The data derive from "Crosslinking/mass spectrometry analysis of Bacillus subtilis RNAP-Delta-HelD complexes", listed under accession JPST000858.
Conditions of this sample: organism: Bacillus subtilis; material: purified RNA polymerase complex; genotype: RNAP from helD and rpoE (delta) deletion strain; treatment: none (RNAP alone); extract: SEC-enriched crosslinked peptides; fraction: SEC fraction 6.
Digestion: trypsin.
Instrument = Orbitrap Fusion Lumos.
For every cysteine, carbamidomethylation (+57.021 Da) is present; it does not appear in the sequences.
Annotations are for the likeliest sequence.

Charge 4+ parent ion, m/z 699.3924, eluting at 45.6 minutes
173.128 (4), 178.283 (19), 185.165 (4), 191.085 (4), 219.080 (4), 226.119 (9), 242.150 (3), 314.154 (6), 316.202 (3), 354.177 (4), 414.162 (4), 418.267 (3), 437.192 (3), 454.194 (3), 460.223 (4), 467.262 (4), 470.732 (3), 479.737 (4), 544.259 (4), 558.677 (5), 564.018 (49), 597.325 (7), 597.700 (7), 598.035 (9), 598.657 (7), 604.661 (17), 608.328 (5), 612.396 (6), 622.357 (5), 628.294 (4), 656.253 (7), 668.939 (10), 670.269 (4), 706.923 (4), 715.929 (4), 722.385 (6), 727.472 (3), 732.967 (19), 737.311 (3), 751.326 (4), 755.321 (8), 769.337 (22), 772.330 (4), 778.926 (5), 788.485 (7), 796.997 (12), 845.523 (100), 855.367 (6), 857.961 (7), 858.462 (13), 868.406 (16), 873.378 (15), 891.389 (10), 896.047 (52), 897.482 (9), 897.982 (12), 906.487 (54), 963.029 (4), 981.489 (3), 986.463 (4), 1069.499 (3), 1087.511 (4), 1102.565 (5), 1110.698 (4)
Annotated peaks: y4 418.267 | y7 +PVI 727.472 | y10 +NIR 1110.698 | y11²⁺ +I 612.396 | y12²⁺ +L 668.939 | y13²⁺ +Q 732.967 | y14²⁺ +Q 796.997 | y15²⁺ +P 845.523 | y15³⁺ 564.018 | y16²⁺ +T 896.047 | y16³⁺ 597.700 | b2 +MS 219.080 | b4 +IQ 460.223 | b8 891.389 | y14-NH3²⁺ 788.485 | b3-H2O 314.154 | b7-H2O 772.330 | b8-H2O 873.378 | b9-H2O 986.463 | b10-H2O 1087.511 | a2 191.085 | internal-PQ 226.119 | internal-IQ 242.150 | internal-PQQ 354.177 | internal-PQQL 467.262 | y16³⁺ M+1 598.035
Top candidate: MSIQDTNTITPQQLINIRPVIASIK
Posterior probability: 99%
Chemical formula: C122H212N34O38S; Theoretical neutral mass: 2793.5422 Da; Cleavages seen: 12 of 24; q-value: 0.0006; Order taken from the database: M1-S2, I3-Q4, D5-T8, N16-R18, P19-I21, A22-K25